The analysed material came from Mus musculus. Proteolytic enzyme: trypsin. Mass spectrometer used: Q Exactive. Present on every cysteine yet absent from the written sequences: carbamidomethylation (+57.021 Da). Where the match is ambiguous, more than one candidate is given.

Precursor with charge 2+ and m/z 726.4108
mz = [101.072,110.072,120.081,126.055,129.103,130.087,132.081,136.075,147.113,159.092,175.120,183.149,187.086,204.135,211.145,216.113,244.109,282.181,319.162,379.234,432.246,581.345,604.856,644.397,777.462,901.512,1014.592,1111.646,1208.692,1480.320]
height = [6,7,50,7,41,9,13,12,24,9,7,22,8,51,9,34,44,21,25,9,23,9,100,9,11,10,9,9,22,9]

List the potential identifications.
* GWPPLAWLVIDGK	0.99

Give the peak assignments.
147.113 = y1 | 204.135 = y2 | 319.162 = y3 | 432.246 = y4 | 644.397 = y6 | 901.512 = y8 | 1014.592 = y9 | 1111.646 = y10 | 1208.692 = y11 | 604.856 = y11^2 | 244.109 = b2 | 129.103 = y1-H2O | 130.087 = y1-NH3 | 216.113 = a2 | 183.149 = internal PL-CO | 211.145 = internal PL | 282.181 = internal PLA | 379.234 = internal PPLA | 581.345 = internal PLAWL | 159.092 = imm(W)

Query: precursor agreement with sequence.
The computed m/z is 726.4059; the error is therefore +6.7 ppm.